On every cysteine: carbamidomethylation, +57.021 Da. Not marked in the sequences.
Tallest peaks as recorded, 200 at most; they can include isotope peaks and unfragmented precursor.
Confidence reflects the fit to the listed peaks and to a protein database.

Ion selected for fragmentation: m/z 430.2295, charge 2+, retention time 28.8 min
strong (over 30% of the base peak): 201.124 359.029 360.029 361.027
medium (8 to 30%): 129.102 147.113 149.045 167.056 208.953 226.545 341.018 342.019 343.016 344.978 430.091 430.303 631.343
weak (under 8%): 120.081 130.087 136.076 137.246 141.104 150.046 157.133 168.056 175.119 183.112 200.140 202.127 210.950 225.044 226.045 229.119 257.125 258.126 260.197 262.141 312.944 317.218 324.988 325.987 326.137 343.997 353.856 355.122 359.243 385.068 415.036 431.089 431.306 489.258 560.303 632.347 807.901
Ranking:
1. DIAANLDK | confident, 98%
PTMs: none | Chemical formula: C36H62N10O14 | Explained intensity: 18% | Bond coverage: 4 of 7 | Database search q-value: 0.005
Annotated peaks: 201.124 = a2; 631.343 = y6; 129.102 = y1-18; 147.113 = y1; 229.119 = b2; 632.347 = y6 13C; 262.141 = y2; 130.087 = y1-17; 202.127 = a2 13C; 560.303 = y5

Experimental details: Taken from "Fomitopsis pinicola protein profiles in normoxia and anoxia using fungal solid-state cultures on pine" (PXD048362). Sampled organism(s): Fomitopsis pinicola. Cleavage enzyme: trypsin. Recorded on Orbitrap Exploris 480.